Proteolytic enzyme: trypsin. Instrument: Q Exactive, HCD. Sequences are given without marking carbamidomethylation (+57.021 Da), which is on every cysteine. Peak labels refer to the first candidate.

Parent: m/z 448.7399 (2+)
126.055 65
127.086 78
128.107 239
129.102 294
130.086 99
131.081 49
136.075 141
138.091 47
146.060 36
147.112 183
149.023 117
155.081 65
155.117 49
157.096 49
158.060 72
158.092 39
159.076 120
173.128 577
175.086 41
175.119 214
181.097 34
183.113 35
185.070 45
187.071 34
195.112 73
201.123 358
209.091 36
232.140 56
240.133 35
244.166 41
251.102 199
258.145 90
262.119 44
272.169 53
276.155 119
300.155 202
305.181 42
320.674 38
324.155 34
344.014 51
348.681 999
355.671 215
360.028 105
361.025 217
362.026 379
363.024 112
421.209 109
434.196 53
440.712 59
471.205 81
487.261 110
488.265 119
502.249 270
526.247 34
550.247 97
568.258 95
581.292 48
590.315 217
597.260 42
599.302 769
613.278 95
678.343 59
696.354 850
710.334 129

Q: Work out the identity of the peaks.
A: 147.112 [y(1) +K]; 276.155 [y(2) +E]; 502.249 [y(4) +PE]; 599.302 [y(5) +P]; 300.155 [y(5)^2]; 696.354 [y(6) +P]; 348.681 [y(6)^2]; 201.123 [b(2) +VT]; 129.102 [y(1)-H2O]; 130.086 [y(1)-NH3]; 258.145 [y(2)-H2O]; 581.292 [y(5)-H2O]; 678.343 [y(6)-H2O]; 183.113 [b(2)-H2O]; 173.128 [a(2)]; 195.112 [internal PP]; 324.155 [internal PPE]; 421.209 [internal PPPE]; 550.247 [internal PPPEE]

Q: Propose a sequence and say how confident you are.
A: VTPPPEEK (99%)